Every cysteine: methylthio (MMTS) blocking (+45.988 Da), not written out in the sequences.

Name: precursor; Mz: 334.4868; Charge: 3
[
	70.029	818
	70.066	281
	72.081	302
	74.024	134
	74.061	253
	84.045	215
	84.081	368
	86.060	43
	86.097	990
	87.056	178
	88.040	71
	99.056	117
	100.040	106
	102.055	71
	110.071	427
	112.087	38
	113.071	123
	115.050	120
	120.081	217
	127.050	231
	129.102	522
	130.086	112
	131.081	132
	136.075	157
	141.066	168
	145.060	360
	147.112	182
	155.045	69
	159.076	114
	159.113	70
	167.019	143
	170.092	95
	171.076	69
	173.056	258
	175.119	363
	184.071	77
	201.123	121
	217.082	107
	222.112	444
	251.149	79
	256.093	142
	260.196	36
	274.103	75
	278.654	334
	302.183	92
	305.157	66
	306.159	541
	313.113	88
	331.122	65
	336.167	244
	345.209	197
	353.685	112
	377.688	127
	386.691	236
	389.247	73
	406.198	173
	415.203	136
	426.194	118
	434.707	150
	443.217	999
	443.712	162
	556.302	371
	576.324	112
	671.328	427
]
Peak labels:
y1 175.119
y2 306.159
y3 443.217
y3²⁺ 222.112
y4 556.302
y4²⁺ 278.654
y5 671.328
y5²⁺ 336.167
y6²⁺ 386.691
y7²⁺ 415.203
y8²⁺ 443.712
b2 173.056
b4 331.122
y3-NH3 426.194
y6-H2O²⁺ 377.688
y7-H2O²⁺ 406.198
y8-H2O²⁺ 434.707
b2-H2O 155.045
b4-H2O 313.113
a1 88.040
a2 145.060
GG-CO internal 87.056
GG internal 115.050
GT-CO internal 131.081
GT-H2O internal 141.066
GT internal 159.076
TD internal 217.082
IH internal 251.149
GTD-H2O internal 256.093
GTD internal 274.103
immonium T 74.061
immonium L/I 86.097
immonium H 110.071
immonium R-NH3 112.087
Ranking:
  N[Deamidated]GGTDIHMR 99%
PTMs: deamidation on N1 | Chemical formula: C39H64N14O15S | Monoisotopic mass: 1000.4396 Da | Bond coverage: 8 of 8 | Protein's organism: Saccharomyces cerevisiae

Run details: The sample under study is from Saccharomyces cerevisiae. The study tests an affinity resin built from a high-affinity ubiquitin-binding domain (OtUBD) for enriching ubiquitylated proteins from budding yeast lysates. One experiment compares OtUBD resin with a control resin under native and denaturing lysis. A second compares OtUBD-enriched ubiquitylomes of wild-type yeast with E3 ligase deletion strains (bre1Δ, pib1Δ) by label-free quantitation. Protein cleavage by trypsin. Spectra from Q Exactive.